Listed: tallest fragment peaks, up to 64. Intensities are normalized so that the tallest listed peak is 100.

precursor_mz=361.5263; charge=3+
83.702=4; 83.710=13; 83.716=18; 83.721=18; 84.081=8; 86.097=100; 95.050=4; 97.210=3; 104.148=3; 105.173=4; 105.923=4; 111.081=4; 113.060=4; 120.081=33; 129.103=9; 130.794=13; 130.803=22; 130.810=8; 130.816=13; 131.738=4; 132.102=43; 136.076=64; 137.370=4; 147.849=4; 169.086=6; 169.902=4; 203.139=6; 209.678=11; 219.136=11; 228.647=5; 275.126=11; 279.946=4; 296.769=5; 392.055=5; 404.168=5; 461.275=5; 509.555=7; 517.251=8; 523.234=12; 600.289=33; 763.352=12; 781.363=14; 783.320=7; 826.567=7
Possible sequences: {"HHEITYVAL": "high"}
Mods: none | Calculated mass: 1081.5556 Da | Error: +1.3 ppm | Intensity explained: 51% | Bonds covered: 6 of 8 | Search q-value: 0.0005 | Order not fixed by the main ion series: T5-Y6
Fragment matches: {"imm. L/I": 86.097, "y1": 132.102, "imm. Y": 136.076, "y2": 203.139, "b2": 275.126, "b3": 404.168, "b4": 517.251, "b5-H2O": 600.289, "b6-H2O": 763.352, "b6": 781.363}

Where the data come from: The origin of the sample is Homo sapiens. Recorded for this sample: material: leukemic blasts; clinical group: acute myeloid leukemia; extract: MHC class I peptides. Sample preparation did not include digestion with a protease. Instrument for these spectra: Q Exactive HF.